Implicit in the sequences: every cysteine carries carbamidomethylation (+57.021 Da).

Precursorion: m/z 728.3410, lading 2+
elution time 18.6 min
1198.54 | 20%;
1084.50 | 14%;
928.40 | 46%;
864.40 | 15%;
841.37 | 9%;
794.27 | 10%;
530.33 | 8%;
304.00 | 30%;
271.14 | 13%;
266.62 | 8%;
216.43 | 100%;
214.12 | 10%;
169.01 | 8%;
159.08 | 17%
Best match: SAVNGVSM(ox)STNGTSK [90%]
Mods: oxidation on M8; Formula: C56H98N18O25S; Precursor error: +0.2 ppm; Bond coverage: 5 of 14; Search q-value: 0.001; Species: Danio rerio
Peak labels:
- y9+, 928.40
- y12+, 1198.54
- b2+, 159.08
- y9-CH4SO+, 864.40
- y11+, 1084.50
- int. VNG, 271.14
- y8+, 841.37

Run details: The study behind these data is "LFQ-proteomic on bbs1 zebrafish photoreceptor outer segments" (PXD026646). Biological source: Danio rerio. Experimental condition: material: photoreceptor outer segments (retina); genotype: wild type sibling; time: adult, 5 months; extract: sucrose gradient enriched outer segments. Digestion was done with trypsin. Spectra from Q Exactive HF, fragmentation method HCD.